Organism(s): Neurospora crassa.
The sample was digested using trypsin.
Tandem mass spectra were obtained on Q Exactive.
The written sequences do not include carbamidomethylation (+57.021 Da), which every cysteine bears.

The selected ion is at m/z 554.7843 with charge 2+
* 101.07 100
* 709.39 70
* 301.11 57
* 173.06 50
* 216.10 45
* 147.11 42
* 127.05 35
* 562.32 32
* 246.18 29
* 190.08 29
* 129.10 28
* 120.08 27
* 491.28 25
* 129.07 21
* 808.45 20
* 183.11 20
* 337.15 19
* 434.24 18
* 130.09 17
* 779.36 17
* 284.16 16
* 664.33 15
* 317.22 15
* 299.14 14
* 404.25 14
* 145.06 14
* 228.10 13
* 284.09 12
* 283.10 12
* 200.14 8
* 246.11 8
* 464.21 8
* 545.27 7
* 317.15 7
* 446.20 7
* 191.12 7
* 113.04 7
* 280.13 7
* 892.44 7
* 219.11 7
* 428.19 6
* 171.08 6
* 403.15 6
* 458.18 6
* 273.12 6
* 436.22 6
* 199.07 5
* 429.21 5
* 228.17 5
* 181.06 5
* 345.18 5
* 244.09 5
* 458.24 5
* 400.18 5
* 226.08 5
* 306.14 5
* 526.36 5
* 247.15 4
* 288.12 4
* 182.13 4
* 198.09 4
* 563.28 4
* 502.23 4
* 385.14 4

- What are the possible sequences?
    GDQVFASSAVK: 99%

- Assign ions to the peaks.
  immonium Q 101.07
immonium F 120.08
y1-18 129.10
y1-17 130.09
a2 145.06
y1 147.11
b2 173.06
int FA-28 191.12
int DQ-28 216.10
int FA 219.11
int ASS-18 228.10
y2-18 228.17
int DQ 244.09
int ASS 246.11
y2 246.18
int VF 247.15
a3 273.12
b3-18 283.10
b3-17 284.09
b3 301.11
int ASSA 317.15
y3 317.22
int SSAV 345.18
b4 400.18
y4 404.25
y5 491.28
y6 562.32
y7 709.39
y8 808.45

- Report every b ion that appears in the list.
  b2, b3 and b4.

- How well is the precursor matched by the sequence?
  Calculated m/z: 554.7853; error: -1.8 ppm.

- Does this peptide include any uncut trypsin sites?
  No.

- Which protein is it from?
  Plasma membrane ATPase (pma-1, P07038), residues 242 to 252.